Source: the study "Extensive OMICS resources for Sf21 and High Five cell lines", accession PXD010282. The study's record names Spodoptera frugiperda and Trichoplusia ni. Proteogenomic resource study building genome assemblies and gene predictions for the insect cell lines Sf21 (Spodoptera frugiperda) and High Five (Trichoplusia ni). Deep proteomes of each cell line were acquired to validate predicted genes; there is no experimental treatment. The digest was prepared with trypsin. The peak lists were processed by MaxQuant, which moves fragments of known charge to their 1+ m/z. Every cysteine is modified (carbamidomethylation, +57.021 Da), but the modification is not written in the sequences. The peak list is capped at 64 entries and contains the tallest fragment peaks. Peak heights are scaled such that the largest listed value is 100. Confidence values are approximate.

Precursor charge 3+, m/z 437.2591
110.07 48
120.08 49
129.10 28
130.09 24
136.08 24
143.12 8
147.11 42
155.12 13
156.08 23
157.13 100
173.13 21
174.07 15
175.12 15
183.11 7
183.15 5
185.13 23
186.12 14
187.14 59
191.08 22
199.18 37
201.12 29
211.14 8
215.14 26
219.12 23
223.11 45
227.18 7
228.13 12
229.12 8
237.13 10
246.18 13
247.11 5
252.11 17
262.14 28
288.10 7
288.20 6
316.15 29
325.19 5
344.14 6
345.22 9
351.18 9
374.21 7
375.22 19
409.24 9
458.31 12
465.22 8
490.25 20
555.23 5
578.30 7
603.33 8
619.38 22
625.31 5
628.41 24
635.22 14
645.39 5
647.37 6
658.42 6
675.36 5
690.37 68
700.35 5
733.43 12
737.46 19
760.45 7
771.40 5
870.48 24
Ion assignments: H immonium = 110.07 | y1-H2O = 129.10 | y1-NH3 = 130.09 | Y immonium = 136.08 | y1 = 147.11 | a2 = 199.18 | b2 = 227.18 | y2 = 246.18 | internal-NPL = 325.19 | internal-NVH = 351.18 | internal-PLY = 374.21 | y3 = 409.24 | internal-NVHN = 465.22 | y5 = 619.38 | y6 = 733.43 | y7 = 870.48
Proposed sequence: LLNVHNPLYVK
Probability correct: 0.99
Modified residues: none
Calculated mass: 1308.7554 Da
Share of listed intensity explained: 27%
Cleavages seen: 7 of 10
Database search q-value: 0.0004
From protein: Titin isoform X2 (LOC118276710, A0A9R0DY14)
Residues: 1192-1202
Protein's organism: Spodoptera frugiperda
Measured neutral mass: 1308.755 Da